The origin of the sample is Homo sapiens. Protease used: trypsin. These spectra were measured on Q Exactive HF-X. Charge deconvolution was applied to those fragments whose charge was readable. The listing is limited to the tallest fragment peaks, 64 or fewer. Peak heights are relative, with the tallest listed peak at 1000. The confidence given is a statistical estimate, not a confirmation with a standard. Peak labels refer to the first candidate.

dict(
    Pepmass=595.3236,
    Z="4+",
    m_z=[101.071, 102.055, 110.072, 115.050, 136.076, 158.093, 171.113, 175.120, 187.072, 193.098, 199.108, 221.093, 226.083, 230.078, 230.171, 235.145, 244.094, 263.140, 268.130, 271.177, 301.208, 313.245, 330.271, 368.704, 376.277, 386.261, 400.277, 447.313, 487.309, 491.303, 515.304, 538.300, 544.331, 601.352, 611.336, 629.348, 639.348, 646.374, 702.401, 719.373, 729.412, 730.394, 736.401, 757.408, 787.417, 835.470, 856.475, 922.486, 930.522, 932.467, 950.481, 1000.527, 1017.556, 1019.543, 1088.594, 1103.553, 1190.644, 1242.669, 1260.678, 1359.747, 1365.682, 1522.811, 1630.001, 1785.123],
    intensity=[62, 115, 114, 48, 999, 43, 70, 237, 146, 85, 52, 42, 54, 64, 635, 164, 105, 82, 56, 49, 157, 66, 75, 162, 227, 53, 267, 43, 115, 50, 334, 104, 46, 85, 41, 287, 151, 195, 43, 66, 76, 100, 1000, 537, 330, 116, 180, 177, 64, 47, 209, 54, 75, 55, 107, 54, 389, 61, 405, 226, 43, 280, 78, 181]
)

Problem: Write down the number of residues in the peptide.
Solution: The peptide has 18 residues.

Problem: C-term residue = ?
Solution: Lysine, i.e. K.

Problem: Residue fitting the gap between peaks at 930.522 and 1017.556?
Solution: A residue mass of 87.032, that of serine (S), matches the observed gap of 87.034.

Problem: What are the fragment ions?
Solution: 101.071 Imm-Q, 136.076 Imm-Y, 171.113 internal VA, 230.078 internal DN, 230.171 cleaved tag, 235.145 internal VY-CO, 263.140 internal VY, 301.208 b1, 376.277 y1, 400.277 b2, 487.309 a3, 491.303 y2, 515.304 b3, 601.352 a4, 611.336 b4-H2O, 629.348 b4, 729.412 a5, 757.408 b5, 856.475 b6, 930.522 y6, 1000.527 y7-NH3, 1017.556 y7, 1019.543 b7, 1088.594 y8, 1242.669 y10-H2O, 1260.678 y10, 1359.747 y11, 1522.811 y12

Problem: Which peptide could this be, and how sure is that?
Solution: (tmt)-AVDNQVYVATASPARDDK(tmt)
Assignment confidence: 0.99

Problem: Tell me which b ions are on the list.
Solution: b1, b2, b3, b4, b5, b6 and b7.

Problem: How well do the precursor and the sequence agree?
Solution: Calculated m/z 595.3234 implies an error of +0.4 ppm.